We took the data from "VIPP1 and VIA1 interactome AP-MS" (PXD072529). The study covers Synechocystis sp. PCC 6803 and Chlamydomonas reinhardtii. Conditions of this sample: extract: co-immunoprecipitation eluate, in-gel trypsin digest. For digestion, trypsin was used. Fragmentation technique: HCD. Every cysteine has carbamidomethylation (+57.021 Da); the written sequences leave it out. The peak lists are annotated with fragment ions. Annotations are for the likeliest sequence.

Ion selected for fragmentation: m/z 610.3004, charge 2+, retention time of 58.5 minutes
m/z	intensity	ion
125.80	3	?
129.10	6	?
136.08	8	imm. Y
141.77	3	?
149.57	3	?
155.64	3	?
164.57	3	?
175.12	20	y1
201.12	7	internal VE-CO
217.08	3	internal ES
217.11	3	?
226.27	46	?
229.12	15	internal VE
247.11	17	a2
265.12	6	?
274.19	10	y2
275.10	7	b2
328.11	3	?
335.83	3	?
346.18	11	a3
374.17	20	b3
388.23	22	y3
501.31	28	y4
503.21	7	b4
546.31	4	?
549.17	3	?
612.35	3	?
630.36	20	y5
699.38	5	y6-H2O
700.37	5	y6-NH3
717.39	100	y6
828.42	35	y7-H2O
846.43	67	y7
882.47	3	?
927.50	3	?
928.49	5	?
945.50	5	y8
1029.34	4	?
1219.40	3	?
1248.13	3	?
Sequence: (pyro)-EYVESELNVR [75%]